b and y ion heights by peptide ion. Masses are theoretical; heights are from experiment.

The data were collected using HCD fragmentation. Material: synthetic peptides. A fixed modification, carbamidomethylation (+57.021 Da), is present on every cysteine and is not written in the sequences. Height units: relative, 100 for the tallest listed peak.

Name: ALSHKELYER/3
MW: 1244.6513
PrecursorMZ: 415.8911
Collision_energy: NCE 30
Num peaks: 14
175.119 18 y1
185.128 13 b2
234.116 2 y3++
304.162 13 y2
419.227 7 y6++
467.225 28 y3
487.756 56 y7++
531.272 100 y8++
580.309 32 y4
587.814 24 y9++
666.357 4 b6
709.352 57 y5
837.446 87 y6
974.505 2 y7

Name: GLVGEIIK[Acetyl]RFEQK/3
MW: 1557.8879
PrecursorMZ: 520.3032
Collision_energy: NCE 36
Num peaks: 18
147.113 14 y1
171.113 37 b2
270.181 3 b3
275.171 13 y2
404.214 2 y3
439.248 4 y6++
495.790 17 y7++
551.282 5 y4
552.332 25 y8++
616.854 14 y9++
645.364 100 y10++
694.898 45 y11++
707.383 15 y5
877.489 37 y6
990.573 39 y7
1103.657 13 y8
1232.700 2 y9
1289.721 5 y10

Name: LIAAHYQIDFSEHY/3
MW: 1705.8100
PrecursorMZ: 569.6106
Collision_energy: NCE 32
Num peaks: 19
182.081 74 y1
227.175 72 b2
298.213 5 b3
319.140 100 y2
399.219 5 b7++
448.183 11 y3
506.309 5 b5
535.215 22 y4
669.372 5 b6
669.791 56 y10++
682.283 30 y5
705.310 12 y11++
740.828 92 y12++
797.310 26 y6
910.394 17 y7
1025.542 6 b9
1038.453 19 y8
1201.516 32 y9
1338.575 2 y10

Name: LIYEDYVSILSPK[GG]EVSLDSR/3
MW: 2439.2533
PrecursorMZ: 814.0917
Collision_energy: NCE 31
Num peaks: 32
175.119 3 y1
227.175 54 b2
262.151 41 y2
377.178 8 y3
390.239 8 b3
490.262 4 y4
519.281 3 b4
524.275 3 y8++
572.801 100 y9++
577.294 25 y5
616.318 44 y10++
634.308 4 b5
672.859 7 y11++
676.362 16 y6
729.402 4 y12++
772.918 14 y13++
797.372 5 b6
805.405 22 y7
822.452 8 y14++
896.440 4 b7
903.983 6 y15++
961.497 9 y16++
983.472 12 b8
1026.018 7 y17++
1047.543 6 y8
1107.550 24 y18++
1144.596 78 y9
1231.628 73 y10
1344.712 38 y11
1457.796 8 y12
1544.828 21 y13
1643.896 4 y14

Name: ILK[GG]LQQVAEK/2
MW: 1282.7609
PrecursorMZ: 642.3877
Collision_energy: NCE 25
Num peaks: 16
147.113 28 y1
227.175 19 b2
276.155 9 y2
347.193 19 y3
446.261 11 y4
469.313 40 b3
529.304 100 y8++
574.320 12 y5
582.397 14 b4
585.846 47 y9++
702.378 49 y6
710.456 7 b5
815.462 87 y7
937.583 13 b7
1008.620 10 b8
1057.600 65 y8

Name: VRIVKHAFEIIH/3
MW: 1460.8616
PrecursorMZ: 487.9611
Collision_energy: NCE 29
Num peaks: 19
156.077 100 y1
256.177 3 b2
269.161 15 y2
367.245 12 b6++
369.261 2 b3
382.245 4 y3
402.764 26 b7++
433.730 27 y7++
468.329 8 b4
476.298 9 b8++
511.287 5 y4
540.819 25 b9++
596.424 29 b5
597.361 43 b10++
653.903 24 b11++
658.356 13 y5
729.393 15 y6
733.483 2 b6
866.452 2 y7

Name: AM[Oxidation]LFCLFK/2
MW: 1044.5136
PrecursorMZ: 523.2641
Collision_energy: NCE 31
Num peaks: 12
147.113 16 y1
219.080 44 b2
294.181 21 y2
332.164 9 b3
407.265 11 y3
479.232 2 b4
487.746 6 y7++
567.296 23 y4
639.263 1 b5
714.364 51 y5
827.448 100 y6
974.484 3 y7

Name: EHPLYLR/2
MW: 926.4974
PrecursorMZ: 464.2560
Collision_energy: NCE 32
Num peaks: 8
175.119 6 y1
267.109 27 b2
288.203 1 y2
331.205 5 y5++
399.735 2 y6++
451.266 6 y3
564.350 6 y4
661.403 100 y5

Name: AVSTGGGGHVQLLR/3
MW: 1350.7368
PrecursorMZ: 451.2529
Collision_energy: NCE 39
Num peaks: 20
171.113 44 b2
175.119 58 y1
258.145 12 b3
288.203 20 y2
383.240 32 y6++
401.287 28 y3
411.751 12 y7++
440.262 14 y8++
468.772 25 y9++
497.283 43 y10++
529.346 88 y4
547.807 11 y11++
591.323 4 y12++
628.414 100 y5
765.473 21 y6
822.494 14 y7
879.516 15 y8
936.537 19 y9
993.559 54 y10
1094.607 1 y11

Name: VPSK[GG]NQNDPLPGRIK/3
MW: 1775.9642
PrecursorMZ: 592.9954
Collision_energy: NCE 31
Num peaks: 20
147.113 3 y1
197.128 3 b2
285.690 16 y5++
390.758 16 y7++
473.319 4 y4
499.239 12 b8++
505.293 1 y9++
526.298 1 b4
547.765 5 b9++
570.372 100 y5
604.307 5 b10++
640.341 1 b5
683.456 5 y6
768.400 3 b6
780.509 32 y7
790.929 9 y13++
839.455 13 y14++
882.443 2 b7
895.536 2 y8
997.470 17 b8